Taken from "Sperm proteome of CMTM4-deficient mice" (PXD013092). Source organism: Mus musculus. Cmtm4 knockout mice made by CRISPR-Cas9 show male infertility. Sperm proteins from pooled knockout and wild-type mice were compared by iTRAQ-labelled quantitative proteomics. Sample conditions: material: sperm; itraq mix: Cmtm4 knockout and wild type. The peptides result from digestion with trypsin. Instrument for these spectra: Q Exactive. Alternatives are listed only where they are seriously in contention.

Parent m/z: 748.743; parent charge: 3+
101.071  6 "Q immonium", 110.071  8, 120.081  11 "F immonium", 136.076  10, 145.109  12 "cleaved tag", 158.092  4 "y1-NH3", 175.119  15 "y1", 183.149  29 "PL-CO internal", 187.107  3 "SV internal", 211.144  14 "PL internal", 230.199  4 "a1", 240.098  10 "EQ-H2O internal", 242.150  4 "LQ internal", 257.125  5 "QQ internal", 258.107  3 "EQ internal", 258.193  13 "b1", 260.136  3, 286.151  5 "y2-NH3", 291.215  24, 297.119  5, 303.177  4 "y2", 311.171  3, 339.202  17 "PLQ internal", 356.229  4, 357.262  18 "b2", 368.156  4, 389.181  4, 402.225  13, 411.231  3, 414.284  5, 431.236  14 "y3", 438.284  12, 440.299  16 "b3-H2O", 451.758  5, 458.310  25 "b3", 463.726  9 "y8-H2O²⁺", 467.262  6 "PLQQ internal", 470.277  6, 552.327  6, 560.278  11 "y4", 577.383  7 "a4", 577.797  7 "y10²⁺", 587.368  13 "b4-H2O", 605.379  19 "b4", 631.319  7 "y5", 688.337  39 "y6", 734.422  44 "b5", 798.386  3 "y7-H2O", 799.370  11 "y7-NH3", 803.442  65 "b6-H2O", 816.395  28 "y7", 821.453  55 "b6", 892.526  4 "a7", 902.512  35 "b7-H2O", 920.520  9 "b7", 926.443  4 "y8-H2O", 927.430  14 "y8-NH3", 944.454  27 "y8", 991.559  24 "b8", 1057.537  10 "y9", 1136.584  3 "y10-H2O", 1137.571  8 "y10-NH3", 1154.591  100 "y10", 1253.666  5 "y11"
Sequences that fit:
  [iTRAQ4plex]-LVTFESVAVPLQQGAEQQR - 99%
Monoisotopic mass: 2243.2032 Da
Cleavages seen: 18 of 18
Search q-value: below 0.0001
Protein match: Protein transport protein Sec31A (Sec31a, Q3UPL0)
Residues: 404-422
Stretches of unproven order: none